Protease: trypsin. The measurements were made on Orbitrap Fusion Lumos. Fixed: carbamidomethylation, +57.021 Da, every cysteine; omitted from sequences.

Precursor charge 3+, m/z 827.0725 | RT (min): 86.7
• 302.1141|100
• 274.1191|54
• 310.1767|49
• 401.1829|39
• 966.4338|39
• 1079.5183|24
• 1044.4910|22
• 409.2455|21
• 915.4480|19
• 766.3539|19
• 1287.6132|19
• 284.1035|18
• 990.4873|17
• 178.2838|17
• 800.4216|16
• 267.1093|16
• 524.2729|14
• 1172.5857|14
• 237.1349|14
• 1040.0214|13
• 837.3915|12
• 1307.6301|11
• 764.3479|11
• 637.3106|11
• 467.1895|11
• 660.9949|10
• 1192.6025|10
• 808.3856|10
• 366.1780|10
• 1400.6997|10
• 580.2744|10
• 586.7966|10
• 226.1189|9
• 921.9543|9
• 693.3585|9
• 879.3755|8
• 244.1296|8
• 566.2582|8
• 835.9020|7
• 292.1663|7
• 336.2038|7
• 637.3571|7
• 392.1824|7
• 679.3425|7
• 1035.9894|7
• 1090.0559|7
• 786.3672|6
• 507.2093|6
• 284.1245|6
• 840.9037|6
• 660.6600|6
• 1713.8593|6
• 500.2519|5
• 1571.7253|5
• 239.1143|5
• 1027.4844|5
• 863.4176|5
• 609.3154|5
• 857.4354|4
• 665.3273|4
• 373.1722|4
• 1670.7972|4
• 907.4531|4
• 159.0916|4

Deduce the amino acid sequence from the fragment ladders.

Converting the precursor at m/z 827.0725 (3+) to neutral mass gives 2478.196 Da.

y-ion series, C-terminus onward, starting at 19.018 (water plus a proton):
y2 310.1767: +291.1589 = a gap that could be K + Y
y3 409.2455: +99.0688 = V
y4 524.2729: +115.0274 = D
y5 637.3571: +113.0842 = L/I
y6 800.4216: +163.0645 = Y
y7 915.4480: +115.0264 = D
y8 1044.4910: +129.0430 = E
y9 1172.5857: +128.0947 = K
y10 1287.6132: +115.0275 = D
y11 1400.6997: +113.0865 = L/I
y ion 1713.8593: +313.1596 = an open gap
From the last y ion to the whole peptide (MH+): 765.34 = an open gap

Starting from a proton (1.007), the b series reads from the N-terminus:
b2 302.1141: +301.1068 = a gap that could be D + W
b3 401.1829: +99.0688 = V
b4 500.2519: +99.0690 = V
b5 637.3106: +137.0587 = H
b6 766.3539: +129.0433 = E
b7 837.3915: +71.0376 = A
b8 966.4338: +129.0423 = E
b9 1079.5183: +113.0845 = L/I
b10 1192.6025: +113.0842 = L/I
b11 1307.6301: +115.0276 = D

From these steps alone: {301.1068}VVHEAELLDKEDYLDV{291.1589}. Leu and Ile weigh the same, so both are written L.

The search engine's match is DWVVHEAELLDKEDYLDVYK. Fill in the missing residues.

The gap of 301.1068 is DW, calculated 301.106.
The gap of 291.1589 is YK, calculated 291.158.
Whole peptide: calculated 2478.195 Da, measured 2478.196.

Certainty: 0.99
Ions assigned: 159.0916 is Imm-W, 237.1349 is int(VH), 239.1143 is int(HE-28), 244.1296 is int(DK), 267.1093 is int(HE), 274.1191 is a2, 284.1035 is b2-18, 292.1663 is y2-18, 302.1141 is b2, 310.1767 is y2, 336.2038 is int(VVH), 366.1780 is int(VHE), 373.1722 is int(DKE), 392.1824 is int(DYL), 401.1829 is b3, 409.2455 is y3, 467.1895 is int(HEAE), 500.2519 is b4, 507.2093 is int(DYLD), 524.2729 is y4, 586.7966 is y9^2, 609.3154 is a5, 637.3106 is b5, 637.3571 is y5, 766.3539 is b6, 800.4216 is y6, 837.3915 is b7, 857.4354 is y14^2, 915.4480 is y7, 921.9543 is y15^2, 966.4338 is b8, 990.4873 is y16^2, 1027.4844 is b17-17^2, 1035.9894 is b17^2, 1040.0214 is y17^2, 1044.4910 is y8, 1079.5183 is b9, 1172.5857 is y9, 1192.6025 is b10, 1287.6132 is y10, 1307.6301 is b11, 1400.6997 is y11, 1713.8593 is y14